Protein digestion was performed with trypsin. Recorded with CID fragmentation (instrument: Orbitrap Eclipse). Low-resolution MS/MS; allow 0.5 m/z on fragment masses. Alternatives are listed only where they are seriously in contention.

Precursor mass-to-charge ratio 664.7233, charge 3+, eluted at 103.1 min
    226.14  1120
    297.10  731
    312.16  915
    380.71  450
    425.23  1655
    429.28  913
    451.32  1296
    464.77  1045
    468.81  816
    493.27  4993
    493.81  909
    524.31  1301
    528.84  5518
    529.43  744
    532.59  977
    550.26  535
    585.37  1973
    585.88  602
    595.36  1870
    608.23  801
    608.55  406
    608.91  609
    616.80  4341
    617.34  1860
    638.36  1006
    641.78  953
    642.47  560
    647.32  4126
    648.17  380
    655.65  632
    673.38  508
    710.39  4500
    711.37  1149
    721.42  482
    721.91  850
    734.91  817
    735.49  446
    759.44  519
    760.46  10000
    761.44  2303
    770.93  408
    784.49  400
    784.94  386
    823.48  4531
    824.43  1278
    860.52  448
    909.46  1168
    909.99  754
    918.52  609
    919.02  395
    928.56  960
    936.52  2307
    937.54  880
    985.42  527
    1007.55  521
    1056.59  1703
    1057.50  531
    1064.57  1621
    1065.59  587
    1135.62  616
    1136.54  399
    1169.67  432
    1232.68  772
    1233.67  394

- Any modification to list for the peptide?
  Yes; a TMTpro tag on the N-terminus.

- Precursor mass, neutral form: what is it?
  The calculation (m/z − 1.00728) × 3 returns 1991.148 Da.

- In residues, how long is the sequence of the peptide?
  It has 17 residues.

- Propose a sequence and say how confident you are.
  [+304.2071]-GGLDLPAGALLDAVLHR 99%

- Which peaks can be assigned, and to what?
  b5 at 760.46, b9(2+) at 528.84, b8(2+) at 493.27, y7 at 823.48, y6 at 710.39, y12(2+) at 616.80, b4 at 647.32, y8 at 936.52, b5+i at 761.44, b10(2+) at 585.37, y5 at 595.36, b9 at 1056.59, y3 at 425.23, y10 at 1064.57, y4 at 524.31, y7+i at 824.43, b16(2+) at 909.46, y6+i at 711.37, b7(2+) at 464.77, b7 at 928.56, b11(2+) at 641.78, y2 at 312.16, b6(2+) at 429.28, y8+i at 937.54, y14-H2O(2+) at 721.91, b13(2+) at 734.91, y8(2+) at 468.81, y12 at 1232.68, y11 at 1135.62, y8-H2O at 918.52, y10+i at 1065.59, b9+i at 1057.50, b8 at 985.42, y9 at 1007.55, y13(2+) at 673.38, b10 at 1169.67, b14(2+) at 784.49, y11+i at 1136.54, y12+i at 1233.67, b4+i at 648.17